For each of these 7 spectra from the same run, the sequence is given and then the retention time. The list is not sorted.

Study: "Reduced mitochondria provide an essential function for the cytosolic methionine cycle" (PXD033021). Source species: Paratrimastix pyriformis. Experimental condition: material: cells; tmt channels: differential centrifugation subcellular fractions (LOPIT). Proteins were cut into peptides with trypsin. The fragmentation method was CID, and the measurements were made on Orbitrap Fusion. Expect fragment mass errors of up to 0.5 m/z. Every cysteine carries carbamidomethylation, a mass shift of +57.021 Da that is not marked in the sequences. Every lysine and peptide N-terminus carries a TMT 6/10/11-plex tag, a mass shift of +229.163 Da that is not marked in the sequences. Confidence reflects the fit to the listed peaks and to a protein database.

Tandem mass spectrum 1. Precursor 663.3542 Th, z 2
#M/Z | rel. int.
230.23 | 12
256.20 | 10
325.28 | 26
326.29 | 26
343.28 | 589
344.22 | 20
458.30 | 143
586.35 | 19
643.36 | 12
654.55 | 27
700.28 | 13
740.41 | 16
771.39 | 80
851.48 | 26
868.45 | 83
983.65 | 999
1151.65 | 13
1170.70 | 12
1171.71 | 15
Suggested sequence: LDQGGAPDPAR
Assignment confidence: 0.99
Fragment annotation: 740.41 [y8] | 586.35 [b3] | 643.36 [b4] | 771.39 [b6] | 1151.65 [b10] | 325.28 [y3-H2O] | 343.28 [y3 or b1] | 458.30 [y4 or b2] | 868.45 [y9 or b7] | 983.65 [y10 or b8] | 654.55 [parent-H2O^2+]
RT: 60.0 min

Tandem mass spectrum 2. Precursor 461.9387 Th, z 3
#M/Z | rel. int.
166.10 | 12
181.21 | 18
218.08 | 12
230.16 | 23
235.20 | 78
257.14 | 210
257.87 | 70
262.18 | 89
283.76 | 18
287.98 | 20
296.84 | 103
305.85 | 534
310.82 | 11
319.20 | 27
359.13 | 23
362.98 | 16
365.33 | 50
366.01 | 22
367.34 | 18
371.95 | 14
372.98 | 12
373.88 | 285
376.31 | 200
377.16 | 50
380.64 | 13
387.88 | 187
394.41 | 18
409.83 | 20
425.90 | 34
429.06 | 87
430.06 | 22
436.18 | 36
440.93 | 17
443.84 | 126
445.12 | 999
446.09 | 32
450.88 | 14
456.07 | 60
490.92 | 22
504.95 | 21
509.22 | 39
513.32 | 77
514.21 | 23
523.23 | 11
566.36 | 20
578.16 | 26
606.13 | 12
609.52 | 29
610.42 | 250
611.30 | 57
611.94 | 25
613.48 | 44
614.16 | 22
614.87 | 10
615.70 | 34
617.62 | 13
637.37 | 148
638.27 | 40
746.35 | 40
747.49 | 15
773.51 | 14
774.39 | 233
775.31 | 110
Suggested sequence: HAQAHPHK
Assignment confidence: 0.99
Fragment annotation: 376.31 [y1] | 513.32 [y2] | 257.14 [y2^2+] | 610.42 [y3] | 305.85 [y3^2+] | 409.83 [y5^2+] | 509.22 [y7^2+] | 637.37 [b4] | 319.20 [b4^2+] | 774.39 [b5] | 387.88 [b5^2+] | 436.18 [b6^2+] | 504.95 [b7^2+] | 377.16 [y1 isotope] | 514.21 [y2 isotope] | 611.30 [y3 isotope] | 638.27 [b4 isotope] | 775.31 [b5 isotope]
RT: 23.7 min

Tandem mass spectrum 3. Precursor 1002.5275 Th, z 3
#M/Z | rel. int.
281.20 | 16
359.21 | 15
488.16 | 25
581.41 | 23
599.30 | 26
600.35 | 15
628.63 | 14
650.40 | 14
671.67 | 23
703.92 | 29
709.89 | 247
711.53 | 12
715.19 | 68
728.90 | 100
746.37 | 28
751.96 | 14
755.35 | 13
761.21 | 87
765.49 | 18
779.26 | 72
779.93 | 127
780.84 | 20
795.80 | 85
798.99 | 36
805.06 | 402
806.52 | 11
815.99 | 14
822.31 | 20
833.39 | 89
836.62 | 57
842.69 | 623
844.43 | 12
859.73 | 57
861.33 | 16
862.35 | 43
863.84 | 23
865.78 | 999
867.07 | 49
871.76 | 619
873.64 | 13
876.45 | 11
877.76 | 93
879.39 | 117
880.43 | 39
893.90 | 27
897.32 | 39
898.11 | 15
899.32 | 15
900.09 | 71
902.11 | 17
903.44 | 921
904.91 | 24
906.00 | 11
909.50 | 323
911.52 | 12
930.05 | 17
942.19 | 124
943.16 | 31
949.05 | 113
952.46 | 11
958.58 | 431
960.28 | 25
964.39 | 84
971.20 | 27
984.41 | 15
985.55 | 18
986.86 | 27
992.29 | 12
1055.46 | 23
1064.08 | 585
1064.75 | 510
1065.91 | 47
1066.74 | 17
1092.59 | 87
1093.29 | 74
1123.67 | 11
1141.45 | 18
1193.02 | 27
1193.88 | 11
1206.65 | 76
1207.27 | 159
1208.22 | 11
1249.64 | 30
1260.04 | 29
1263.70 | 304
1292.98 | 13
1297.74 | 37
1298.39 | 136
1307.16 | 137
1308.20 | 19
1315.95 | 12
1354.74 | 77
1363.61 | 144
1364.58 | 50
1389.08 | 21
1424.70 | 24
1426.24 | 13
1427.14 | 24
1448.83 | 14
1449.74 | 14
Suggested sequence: EEPKKEEPVEEDGPMLSLFD
Assignment confidence: 0.99
Fragment annotation: 822.31 [y7] | 879.39 [y8] | 488.16 [b2] | 779.93 [b7^2+] | 877.76 [b9^2+] | 942.19 [b10^2+] | 1064.08 [b12^2+] | 709.89 [b12^3+] | 1092.59 [b13^2+] | 728.90 [b13^3+] | 761.21 [b14^3+] | 1206.65 [b15^2+] | 805.06 [b15^3+] | 842.69 [b16^3+] | 1307.16 [b17^2+] | 871.76 [b17^3+] | 1363.61 [b18^2+] | 909.50 [b18^3+] | 958.58 [b19^3+] | 1297.74 [b17-H2O^2+] | 880.43 [y8 isotope]
RT: 123.1 min

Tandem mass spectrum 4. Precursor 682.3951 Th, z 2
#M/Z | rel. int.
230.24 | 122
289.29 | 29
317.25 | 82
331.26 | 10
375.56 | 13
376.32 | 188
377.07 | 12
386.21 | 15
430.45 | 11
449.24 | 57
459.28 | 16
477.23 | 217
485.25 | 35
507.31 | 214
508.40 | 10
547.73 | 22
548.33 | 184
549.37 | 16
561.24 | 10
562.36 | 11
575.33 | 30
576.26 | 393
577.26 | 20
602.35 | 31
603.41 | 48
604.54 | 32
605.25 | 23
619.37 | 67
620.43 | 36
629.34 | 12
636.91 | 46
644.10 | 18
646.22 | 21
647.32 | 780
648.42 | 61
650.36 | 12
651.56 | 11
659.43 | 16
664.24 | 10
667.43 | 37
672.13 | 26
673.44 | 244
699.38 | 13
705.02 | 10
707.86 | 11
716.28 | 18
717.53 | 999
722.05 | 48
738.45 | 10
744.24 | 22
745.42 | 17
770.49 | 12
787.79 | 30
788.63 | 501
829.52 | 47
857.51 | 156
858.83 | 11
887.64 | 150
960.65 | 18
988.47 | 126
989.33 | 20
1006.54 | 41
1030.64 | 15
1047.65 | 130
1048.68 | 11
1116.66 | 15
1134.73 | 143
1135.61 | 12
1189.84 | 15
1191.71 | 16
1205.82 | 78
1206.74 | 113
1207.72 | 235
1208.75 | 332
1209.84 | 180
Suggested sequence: SCVAPIMK
Assignment confidence: 0.99
Fragment annotation: 376.32 [y1] | 507.31 [y2] | 620.43 [y3] | 717.53 [y4] | 788.63 [y5] | 887.64 [y6] | 1047.65 [y7] | 317.25 [b1] | 477.23 [b2] | 576.26 [b3] | 647.32 [b4] | 857.51 [b6] | 988.47 [b7] | 602.35 [y3-H2O] | 603.41 [y3-NH3] | 289.29 [a1] | 449.24 [a2] | 548.33 [a3] | 619.37 [a4] | 829.52 [a6] | 673.44 [parent-H2O^2+] | 508.40 [y2 isotope] | 577.26 [b3 isotope] | 648.42 [b4 isotope] | 989.33 [b7 isotope] | 1048.68 [y7 isotope]
RT: 82.6 min

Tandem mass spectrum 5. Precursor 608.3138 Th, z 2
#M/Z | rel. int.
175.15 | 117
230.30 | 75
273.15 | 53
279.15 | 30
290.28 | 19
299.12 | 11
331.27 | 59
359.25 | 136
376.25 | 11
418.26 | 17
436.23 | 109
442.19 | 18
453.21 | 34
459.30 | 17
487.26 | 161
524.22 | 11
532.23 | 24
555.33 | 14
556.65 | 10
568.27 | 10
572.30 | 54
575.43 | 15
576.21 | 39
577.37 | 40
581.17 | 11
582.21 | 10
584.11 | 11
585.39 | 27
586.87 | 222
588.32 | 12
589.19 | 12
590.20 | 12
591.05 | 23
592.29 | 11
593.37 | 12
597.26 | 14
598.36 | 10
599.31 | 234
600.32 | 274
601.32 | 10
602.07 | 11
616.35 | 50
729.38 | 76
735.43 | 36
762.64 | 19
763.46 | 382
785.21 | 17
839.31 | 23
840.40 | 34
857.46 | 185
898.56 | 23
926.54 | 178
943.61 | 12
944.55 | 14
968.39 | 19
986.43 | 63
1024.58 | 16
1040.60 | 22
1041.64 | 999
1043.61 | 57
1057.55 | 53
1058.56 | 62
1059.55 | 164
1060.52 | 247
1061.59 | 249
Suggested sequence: EQLYYDR
Assignment confidence: 0.99
Fragment annotation: 175.15 [y1] | 453.21 [y3] | 616.35 [y4] | 729.38 [y5] | 857.46 [y6] | 359.25 [b1] | 487.26 [b2] | 600.32 [b3] | 763.46 [b4] | 926.54 [b5] | 1041.64 [b6] | 273.15 [y2-NH3] | 436.23 [y3-NH3] | 840.40 [y6-NH3] | 331.27 [a1] | 572.30 [a3] | 735.43 [a4] | 898.56 [a5] | 601.32 [b3 isotope]
RT: 62.7 min

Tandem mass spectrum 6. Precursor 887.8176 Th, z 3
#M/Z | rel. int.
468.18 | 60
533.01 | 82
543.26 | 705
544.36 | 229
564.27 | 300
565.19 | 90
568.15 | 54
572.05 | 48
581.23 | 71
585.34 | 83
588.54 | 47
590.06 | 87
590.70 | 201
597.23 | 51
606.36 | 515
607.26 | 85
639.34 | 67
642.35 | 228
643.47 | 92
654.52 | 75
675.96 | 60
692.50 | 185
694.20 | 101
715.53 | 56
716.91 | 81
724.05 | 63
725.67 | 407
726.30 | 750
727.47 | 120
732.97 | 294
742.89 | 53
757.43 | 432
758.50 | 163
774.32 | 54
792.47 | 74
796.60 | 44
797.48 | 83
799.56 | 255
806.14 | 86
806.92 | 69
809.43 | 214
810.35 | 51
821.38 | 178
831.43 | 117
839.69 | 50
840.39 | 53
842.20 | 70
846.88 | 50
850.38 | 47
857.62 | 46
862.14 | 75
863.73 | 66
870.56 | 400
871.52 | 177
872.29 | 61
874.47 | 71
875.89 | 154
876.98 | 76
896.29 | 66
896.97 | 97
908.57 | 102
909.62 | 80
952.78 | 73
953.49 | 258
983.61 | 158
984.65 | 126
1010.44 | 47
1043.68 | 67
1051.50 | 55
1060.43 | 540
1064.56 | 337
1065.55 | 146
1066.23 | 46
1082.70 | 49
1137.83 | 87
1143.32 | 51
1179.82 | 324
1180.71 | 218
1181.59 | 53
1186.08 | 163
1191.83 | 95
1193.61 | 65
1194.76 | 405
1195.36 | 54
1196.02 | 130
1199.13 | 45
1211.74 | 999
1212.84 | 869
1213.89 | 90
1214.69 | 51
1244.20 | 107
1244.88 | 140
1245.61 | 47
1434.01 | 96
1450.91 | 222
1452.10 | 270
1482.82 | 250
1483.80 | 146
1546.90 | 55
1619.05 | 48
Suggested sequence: TTFLEDQFPSSPVILDVPTAVR
Assignment confidence: 0.99
Fragment annotation: 543.26 [y5] | 642.35 [y6] | 757.43 [y7] | 870.56 [y8] | 983.61 [y9] | 1082.70 [y10] | 1179.82 [y11] | 590.70 [y11^2+] | 1450.91 [y14] | 726.30 [y14^2+] | 799.56 [y15^2+] | 863.73 [y16^2+] | 692.50 [b4] | 821.38 [b5] | 1064.56 [b7] | 1211.74 [b8] | 606.36 [b8^2+] | 1482.82 [b11] | 1060.43 [b17^2+] | 1194.76 [b20^2+] | 1244.20 [b21^2+] | 1193.61 [b8-H2O] | 732.97 [b11-H2O^2+] | 908.57 [a6] | 533.01 [b7^2+ or y10-H2O^2+] | 544.36 [y5 isotope] | 643.47 [y6 isotope] | 758.50 [y7 isotope] | 871.52 [y8 isotope] | 984.65 [y9 isotope] | 1065.55 [b7 isotope] | 1180.71 [y11 isotope] | 1212.84 [b8 isotope] | 1483.80 [b11 isotope]
RT: 156.1 min

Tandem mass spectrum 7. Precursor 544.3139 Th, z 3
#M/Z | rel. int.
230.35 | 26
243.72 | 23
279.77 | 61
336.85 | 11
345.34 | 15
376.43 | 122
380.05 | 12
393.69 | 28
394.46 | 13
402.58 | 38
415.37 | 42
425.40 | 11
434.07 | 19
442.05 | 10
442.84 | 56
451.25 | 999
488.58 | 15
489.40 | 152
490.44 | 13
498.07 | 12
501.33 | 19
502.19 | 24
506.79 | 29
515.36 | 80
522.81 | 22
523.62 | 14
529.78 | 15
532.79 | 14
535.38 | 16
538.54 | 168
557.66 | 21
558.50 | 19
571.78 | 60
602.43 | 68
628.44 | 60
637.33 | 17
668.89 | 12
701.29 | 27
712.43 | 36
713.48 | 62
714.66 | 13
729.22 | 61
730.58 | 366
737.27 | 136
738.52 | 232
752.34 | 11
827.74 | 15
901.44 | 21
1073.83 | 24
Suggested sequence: GRDNNDQLLK
Assignment confidence: 0.99
Fragment annotation: 376.43 [y1] | 489.40 [y2] | 602.43 [y3] | 730.58 [y4] | 1073.83 [y7] | 279.77 [b3^2+] | 393.69 [b5^2+] | 901.44 [b6] | 451.25 [b6^2+] | 515.36 [b7^2+] | 571.78 [b8^2+] | 628.44 [b9^2+] | 713.48 [y4-NH3] | 415.37 [a2] | 538.54 [parent-H2O^3+] | 490.44 [y2 isotope] | 714.66 [y4-NH3 isotope]
RT: 54.6 min